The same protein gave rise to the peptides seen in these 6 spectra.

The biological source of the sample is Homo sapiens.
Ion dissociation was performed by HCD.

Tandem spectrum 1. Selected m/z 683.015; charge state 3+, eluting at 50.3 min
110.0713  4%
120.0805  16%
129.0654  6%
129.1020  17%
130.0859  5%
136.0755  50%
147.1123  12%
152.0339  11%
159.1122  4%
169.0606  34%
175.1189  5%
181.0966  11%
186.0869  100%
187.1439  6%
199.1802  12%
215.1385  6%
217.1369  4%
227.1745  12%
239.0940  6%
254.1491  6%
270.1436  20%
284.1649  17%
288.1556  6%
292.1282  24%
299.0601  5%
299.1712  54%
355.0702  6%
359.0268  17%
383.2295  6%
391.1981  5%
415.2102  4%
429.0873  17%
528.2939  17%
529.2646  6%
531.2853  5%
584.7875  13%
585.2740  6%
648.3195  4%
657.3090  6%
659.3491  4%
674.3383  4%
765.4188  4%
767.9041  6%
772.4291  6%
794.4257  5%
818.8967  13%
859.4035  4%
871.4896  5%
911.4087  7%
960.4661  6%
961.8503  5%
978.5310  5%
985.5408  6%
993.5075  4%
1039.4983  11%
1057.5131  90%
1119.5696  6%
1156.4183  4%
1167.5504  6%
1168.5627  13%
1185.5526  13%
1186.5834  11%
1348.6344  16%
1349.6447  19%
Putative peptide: GQLLTSVYQPTEMALMHK
Conf.: 0.99
Peak assignments: y1 (147.1123); y3 (415.2102); y4 (528.2939); y8 (960.4661); y9 (1057.5131); y9++ (529.2646); y11 (1348.6344); b2 (186.0869); b3 (299.1712); y1-H2O (129.1020); y1-NH3 (130.0859); y9-H2O (1039.4983); y10-H2O (1167.5504); b2-NH3 (169.0606); int. LT-CO (187.1439); int. LL-CO (199.1802); int. LT (215.1385); int. LL (227.1745); int. TSV-H2O (270.1436); int. TSV (288.1556); int. YQ (292.1282); int. VYQ (391.1981); Imm-H (110.0713); Imm-Y (136.0755); y11 isotope (1349.6447)

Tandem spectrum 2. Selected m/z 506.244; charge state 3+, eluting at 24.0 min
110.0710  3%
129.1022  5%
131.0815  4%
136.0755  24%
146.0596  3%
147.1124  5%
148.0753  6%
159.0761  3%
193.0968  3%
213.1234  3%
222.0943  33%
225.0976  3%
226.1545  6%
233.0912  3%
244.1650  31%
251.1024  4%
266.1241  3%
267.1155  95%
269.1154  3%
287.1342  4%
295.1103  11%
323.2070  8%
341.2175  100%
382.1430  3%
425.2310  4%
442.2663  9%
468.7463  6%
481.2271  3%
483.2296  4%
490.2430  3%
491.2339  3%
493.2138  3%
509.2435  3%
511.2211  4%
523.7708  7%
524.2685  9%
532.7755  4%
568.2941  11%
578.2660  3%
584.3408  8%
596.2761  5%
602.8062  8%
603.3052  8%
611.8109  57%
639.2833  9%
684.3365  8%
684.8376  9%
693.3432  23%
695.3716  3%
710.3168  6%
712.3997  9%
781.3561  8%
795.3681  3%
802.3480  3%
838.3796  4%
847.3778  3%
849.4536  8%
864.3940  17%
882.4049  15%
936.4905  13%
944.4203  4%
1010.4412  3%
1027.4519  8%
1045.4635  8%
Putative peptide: MYSAQSHQAATPPK
Conf.: 0.99
Peak assignments: y1 (147.1124); y2 (244.1650); y3 (341.2175); y4 (442.2663); y6 (584.3408); y7 (712.3997); y8 (849.4536); y8++ (425.2310); y9 (936.4905); y9++ (468.7463); y10++ (532.7755); y11++ (568.2941); y12++ (611.8109); y13++ (693.3432); b2 (295.1103); b3 (382.1430); y1-H2O (129.1022); y2-H2O (226.1545); y3-H2O (323.2070); y4-NH3++ (213.1234); y7-NH3 (695.3716); y10-H2O++ (523.7708); y10-NH3++ (524.2685); y12-H2O++ (602.8062); y12-NH3++ (603.3052); y13-H2O++ (684.3365); y13-NH3++ (684.8376); a2 (267.1155); int. SA-CO (131.0815); int. SA (159.0761); int. SH (225.0976); int. YS-H2O (233.0912); int. YS (251.1024); int. HQ (266.1241); int. SAQ (287.1342); Imm-H (110.0710); Imm-Y (136.0755)

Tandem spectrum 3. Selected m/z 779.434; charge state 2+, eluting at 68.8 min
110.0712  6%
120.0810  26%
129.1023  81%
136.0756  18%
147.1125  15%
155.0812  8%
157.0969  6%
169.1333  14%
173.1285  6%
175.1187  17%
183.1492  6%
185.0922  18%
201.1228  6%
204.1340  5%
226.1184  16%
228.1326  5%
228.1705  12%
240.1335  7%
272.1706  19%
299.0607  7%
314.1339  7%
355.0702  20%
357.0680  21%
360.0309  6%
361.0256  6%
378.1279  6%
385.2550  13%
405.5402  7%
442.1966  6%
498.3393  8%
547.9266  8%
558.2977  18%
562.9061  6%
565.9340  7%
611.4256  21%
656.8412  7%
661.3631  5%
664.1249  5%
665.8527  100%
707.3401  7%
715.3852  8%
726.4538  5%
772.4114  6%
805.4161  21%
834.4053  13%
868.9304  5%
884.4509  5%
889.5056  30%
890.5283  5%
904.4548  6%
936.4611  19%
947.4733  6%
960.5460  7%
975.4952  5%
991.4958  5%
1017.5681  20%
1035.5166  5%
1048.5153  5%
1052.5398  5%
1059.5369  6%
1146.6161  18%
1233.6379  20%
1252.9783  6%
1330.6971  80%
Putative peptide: KVPSEGAYDIILPR
Conf.: 0.99
Peak assignments: y1 (175.1187); y2 (272.1706); y3 (385.2550); y4 (498.3393); y5 (611.4256); y6 (726.4538); y7 (889.5056); y8 (960.5460); y9 (1017.5681); y10 (1146.6161); y11 (1233.6379); y12 (1330.6971); y12++ (665.8527); y13++ (715.3852); b2 (228.1705); y12-H2O++ (656.8412); int. PS-CO (157.0969); int. PS (185.0922); int. PSE (314.1339); Imm-Y (136.0756)

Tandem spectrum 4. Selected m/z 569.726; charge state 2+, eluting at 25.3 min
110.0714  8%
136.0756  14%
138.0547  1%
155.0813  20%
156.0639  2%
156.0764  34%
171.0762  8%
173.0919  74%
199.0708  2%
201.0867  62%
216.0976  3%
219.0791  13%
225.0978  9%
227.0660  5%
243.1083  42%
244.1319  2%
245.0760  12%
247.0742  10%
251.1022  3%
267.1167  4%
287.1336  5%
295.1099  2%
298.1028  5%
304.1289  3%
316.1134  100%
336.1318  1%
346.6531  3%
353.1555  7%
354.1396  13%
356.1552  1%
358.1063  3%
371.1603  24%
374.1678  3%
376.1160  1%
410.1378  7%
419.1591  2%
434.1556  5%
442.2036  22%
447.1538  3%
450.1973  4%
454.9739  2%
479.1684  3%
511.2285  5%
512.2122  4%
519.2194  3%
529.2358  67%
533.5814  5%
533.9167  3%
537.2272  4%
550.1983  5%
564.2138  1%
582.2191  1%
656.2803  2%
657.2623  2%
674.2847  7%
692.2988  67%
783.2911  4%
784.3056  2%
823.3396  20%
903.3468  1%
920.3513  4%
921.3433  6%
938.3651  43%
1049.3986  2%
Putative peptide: AEDMYSAQSH
Conf.: 0.99
Peak assignments: y1 (156.0764); y2 (243.1083); y4 (442.2036); y5 (529.2358); y6 (692.2988); y6++ (346.6531); y7 (823.3396); y8 (938.3651); b2 (201.0867); b3 (316.1134); b4 (447.1538); y2-H2O (225.0978); y3-H2O (353.1555); y3-NH3 (354.1396); y5-H2O (511.2285); y5-NH3 (512.2122); y6-H2O (674.2847); y8-H2O (920.3513); y8-NH3 (921.3433); y9-H2O (1049.3986); b3-H2O (298.1028); a2 (173.0919); a4 (419.1591); int. QS (216.0976); int. DM-CO (219.0791); int. ED-H2O (227.0660); int. ED (245.0760); int. DM (247.0742); int. YS (251.1022); int. MY-CO (267.1167); int. SAQ (287.1336); int. MY (295.1099); int. EDM-H2O (358.1063); int. SAQS (374.1678); int. EDM (376.1160); int. DMY (410.1378); int. YSAQ (450.1973); Imm-H (110.0714); Imm-Y (136.0756)

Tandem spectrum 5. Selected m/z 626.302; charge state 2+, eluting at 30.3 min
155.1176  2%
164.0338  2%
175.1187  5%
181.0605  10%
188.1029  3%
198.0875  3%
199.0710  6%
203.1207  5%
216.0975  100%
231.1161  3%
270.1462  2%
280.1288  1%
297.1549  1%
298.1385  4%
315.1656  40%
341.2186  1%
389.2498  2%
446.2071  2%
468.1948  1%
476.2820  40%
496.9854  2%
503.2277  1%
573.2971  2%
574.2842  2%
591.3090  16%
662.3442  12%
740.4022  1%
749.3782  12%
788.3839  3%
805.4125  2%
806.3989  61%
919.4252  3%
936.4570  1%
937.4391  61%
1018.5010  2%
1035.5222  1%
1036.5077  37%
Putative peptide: SQVMGSAN(+0.98)STLR
Conf.: 0.99
Peak assignments: y1 (175.1187); y3 (389.2498); y4 (476.2820); y5 (591.3090); y6 (662.3442); y7 (749.3782); y8 (806.3989); y9 (937.4391); y10 (1036.5077); b2 (216.0975); b3 (315.1656); b4 (446.2071); b5 (503.2277); y5-H2O (573.2971); y5-NH3 (574.2842); y8-H2O (788.3839); y9-H2O (919.4252); y10-H2O (1018.5010); b2-H2O (198.0875); b2-NH3 (199.0710); b3-H2O (297.1549); b3-NH3 (298.1385); a2 (188.1029); int. VM-CO (203.1207); int. VM (231.1161)

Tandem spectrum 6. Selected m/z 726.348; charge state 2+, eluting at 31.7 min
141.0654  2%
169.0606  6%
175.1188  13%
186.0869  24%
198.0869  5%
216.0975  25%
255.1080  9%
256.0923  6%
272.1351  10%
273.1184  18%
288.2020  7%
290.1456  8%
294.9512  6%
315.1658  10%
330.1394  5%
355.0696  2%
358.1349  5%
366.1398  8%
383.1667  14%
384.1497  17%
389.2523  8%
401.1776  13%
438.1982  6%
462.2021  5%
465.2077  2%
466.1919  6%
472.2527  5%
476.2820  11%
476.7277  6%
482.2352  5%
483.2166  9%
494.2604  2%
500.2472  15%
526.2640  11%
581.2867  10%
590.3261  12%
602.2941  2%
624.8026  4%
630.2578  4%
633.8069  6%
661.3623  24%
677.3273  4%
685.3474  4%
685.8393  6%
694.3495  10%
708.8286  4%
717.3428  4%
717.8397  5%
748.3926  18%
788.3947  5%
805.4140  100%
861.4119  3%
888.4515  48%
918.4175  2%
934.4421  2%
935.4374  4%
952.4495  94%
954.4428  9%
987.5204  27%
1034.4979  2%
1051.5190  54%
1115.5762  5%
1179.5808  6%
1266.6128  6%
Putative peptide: ANSQVM(+15.99)GSANSTLR
Conf.: 0.99
Peak assignments: y1 (175.1188); y2 (288.2020); y3 (389.2523); y4 (476.2820); y5 (590.3261); y6 (661.3623); y7 (748.3926); y8 (805.4140); y9 (952.4495); y9++ (476.7277); y10 (1051.5190); y10++ (526.2640); y11 (1179.5808); y12 (1266.6128); y12++ (633.8069); b2 (186.0869); b3 (273.1184); b4 (401.1776); b5 (500.2472); y8-NH3 (788.3947); y9-CH4SO (888.4515); y9-H2O (934.4421); y10-CH4SO (987.5204); y10-NH3 (1034.4979); y10-CH4SO++ (494.2604); y11-CH4SO (1115.5762); y11-H2O++ (581.2867); y12-H2O++ (624.8026); b2-NH3 (169.0606); b3-H2O (255.1080); b3-NH3 (256.0923); b4-H2O (383.1667); b4-NH3 (384.1497); b5-H2O (482.2352); b5-NH3 (483.2166); b6-NH3 (630.2578); a5 (472.2527); parent-CH4SO++ (694.3495); parent-H2O++ (717.3428); parent-NH3++ (717.8397); int. SQ-H2O (198.0869); int. SQ (216.0975); int. SQV (315.1658); int. NSQ (330.1394); int. SQVM(+15.99) (462.2021)

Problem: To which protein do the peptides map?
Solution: G-protein coupled receptor family C group 5 member C (GPRC5C, Q9NQ84).

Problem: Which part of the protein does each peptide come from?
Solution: GQLLTSVYQPTEMALMHK (363-380), KVPSEGAYDIILPR (380-393), ANSQVMGSANSTLR (396-409), SQVMGSANSTLR (398-409), AEDMYSAQSH (410-419), MYSAQSHQAATPPK (413-426).

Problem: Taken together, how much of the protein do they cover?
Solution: They cover 14% of the protein, 62 of its 441 residues.